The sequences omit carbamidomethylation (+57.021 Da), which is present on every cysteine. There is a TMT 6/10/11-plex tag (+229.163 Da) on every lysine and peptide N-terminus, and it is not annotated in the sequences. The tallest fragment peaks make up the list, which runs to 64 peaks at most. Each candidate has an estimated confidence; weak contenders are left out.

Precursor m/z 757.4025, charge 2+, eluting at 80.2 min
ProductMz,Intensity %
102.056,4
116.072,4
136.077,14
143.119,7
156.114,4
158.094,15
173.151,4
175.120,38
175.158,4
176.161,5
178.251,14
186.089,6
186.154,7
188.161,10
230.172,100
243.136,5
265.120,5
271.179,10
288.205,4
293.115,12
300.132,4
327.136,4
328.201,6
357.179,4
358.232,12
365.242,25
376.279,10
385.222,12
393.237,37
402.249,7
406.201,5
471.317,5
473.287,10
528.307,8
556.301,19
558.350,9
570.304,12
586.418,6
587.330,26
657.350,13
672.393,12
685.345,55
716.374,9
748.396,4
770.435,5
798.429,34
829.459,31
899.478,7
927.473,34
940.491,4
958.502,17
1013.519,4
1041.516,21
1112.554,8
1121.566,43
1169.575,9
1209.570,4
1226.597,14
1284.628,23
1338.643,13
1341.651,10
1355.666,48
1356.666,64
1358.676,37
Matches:
1. YYELENAGGIR (very strong)
PTMs: only the fixed ones; Precursor mass error: +8.5 ppm; Intensity explained: 69%; Precursor neutral mass: 1512.790 Da
Peak assignments: 230.172 whole tag, 685.345 b3, 1121.566 y10, 175.120 y1, 393.237 b1, 798.429 b4, 927.473 b5, 829.459 y8, 587.330 y6, 365.242 a1, 1041.516 b6, 556.301 b2, 958.502 y9, 158.094 y1-NH3, 136.077 immonium Y, 1226.597 b9, 657.350 a3, 293.115 int. YE, 385.222 y4-NH3, 570.304 y6-NH3, 271.179 y2-NH3, 473.287 y5, 1169.575 b8, 716.374 y7, 1112.554 b7, 528.307 a2, 899.478 a5, 402.249 y4, 328.201 y3-NH3, 186.089 int. NA, 770.435 a4, 406.201 int. YEL, 243.136 int. EL, 265.120 int. YE-CO, 940.491 y9-H2O, 102.056 immonium E, 748.396 p-H2O++, 1013.519 a6, 300.132 int. NAGG, 357.179 int. LEN, 288.205 y2, 1209.570 b9-NH3

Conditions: organism=Desulfitobacterium hafniense DCB-2. The digestion used trypsin. Spectra were recorded on Orbitrap Fusion Lumos using HCD fragmentation.